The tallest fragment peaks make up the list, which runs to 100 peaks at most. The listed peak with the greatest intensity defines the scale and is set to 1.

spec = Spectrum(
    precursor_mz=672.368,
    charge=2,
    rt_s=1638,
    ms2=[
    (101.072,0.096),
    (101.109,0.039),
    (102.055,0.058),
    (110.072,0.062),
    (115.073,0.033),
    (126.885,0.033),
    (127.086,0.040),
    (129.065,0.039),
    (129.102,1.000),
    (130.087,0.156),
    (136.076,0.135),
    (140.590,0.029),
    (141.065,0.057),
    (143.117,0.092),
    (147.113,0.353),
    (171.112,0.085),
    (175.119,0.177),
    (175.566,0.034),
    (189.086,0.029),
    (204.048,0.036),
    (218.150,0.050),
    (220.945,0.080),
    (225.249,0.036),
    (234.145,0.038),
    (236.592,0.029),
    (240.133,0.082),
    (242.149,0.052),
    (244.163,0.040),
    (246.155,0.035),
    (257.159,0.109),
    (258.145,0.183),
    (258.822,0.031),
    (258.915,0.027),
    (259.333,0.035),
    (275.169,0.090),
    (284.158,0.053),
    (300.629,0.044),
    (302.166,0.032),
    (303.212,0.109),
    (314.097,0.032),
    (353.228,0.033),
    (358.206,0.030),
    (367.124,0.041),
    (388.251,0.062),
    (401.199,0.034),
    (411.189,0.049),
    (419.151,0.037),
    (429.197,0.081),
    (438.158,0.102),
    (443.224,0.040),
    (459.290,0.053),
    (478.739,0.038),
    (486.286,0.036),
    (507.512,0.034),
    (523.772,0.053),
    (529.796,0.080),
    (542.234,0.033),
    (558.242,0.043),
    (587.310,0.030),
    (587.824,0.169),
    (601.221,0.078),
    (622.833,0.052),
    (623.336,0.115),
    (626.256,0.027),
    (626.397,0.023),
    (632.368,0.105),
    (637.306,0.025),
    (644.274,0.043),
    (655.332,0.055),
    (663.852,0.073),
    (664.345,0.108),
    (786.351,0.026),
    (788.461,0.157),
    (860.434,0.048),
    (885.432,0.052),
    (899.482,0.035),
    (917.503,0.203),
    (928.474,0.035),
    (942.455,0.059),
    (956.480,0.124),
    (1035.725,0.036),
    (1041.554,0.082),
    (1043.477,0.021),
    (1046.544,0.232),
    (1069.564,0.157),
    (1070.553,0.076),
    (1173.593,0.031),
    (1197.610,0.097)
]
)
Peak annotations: imm Q at 101.07; y1-H2O at 129.10; y1-NH3 at 130.09; a2 at 143.12; y1 at 147.11; b2 at 171.11; y2-H2O at 257.16; a3 at 258.15; y2 at 275.17; y3 at 388.25; b8 2+ at 443.22; y4 at 459.29; b9 2+ at 478.74; y8 2+ at 486.29; y9 2+ at 529.80; y10 2+ at 587.31; y11 2+ at 622.83; parent-NH3 2+ at 663.85; b8 at 885.43; a9 at 928.47; b9 at 956.48; y9-NH3 at 1041.55; b10 at 1069.56; y10 at 1173.59; b11 at 1197.61
Assignment: VADSDRQLALQK - confident
PTMs: none
Molecular formula: C56H98N18O20
Calculated mass: 1342.7205 Da
Matched intensity: 46%
Backbone bonds with an ion: 8 of 11
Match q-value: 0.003
Observed mass: 1342.721 Da

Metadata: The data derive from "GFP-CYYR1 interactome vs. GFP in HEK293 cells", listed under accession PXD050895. Derived from Homo sapiens. Recorded for this sample: strain: HEK293; material: cell lysate; extract: GFP-Trap affinity pull-down. Enzymatic digestion was performed using trypsin. Which instrument and fragmentation? Q Exactive HF-X and HCD.